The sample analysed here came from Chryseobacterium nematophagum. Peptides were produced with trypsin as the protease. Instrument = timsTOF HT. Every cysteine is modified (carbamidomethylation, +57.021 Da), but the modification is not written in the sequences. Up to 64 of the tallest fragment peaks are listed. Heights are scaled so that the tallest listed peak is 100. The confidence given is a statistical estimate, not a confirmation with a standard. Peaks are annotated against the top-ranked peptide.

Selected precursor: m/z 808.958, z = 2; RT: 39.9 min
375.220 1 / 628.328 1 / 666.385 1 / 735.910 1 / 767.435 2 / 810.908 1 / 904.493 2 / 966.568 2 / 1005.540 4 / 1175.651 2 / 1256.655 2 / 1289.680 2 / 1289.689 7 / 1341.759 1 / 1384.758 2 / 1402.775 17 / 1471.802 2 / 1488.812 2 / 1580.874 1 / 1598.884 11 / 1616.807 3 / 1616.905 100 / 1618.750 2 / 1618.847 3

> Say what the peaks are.
666.385 -> y5, 767.435 -> y6, 904.493 -> y7, 1005.540 -> y8, 1175.651 -> y10, 1289.689 -> y11, 1402.775 -> y12, 1341.759 -> b12, 735.910 -> b13(2+), 1384.758 -> y12-H2O, 1616.905 -> prec

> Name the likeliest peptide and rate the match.
  TILNGLTHTYKVEK, 99%

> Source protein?
DUF3324 domain-containing protein (D1631_18070, A0A3M7TKL1), residues 23 to 36; the same sequence is also encoded elsewhere (other genes: 1).

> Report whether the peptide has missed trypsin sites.
1: after K11.

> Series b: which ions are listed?
b12 and b13.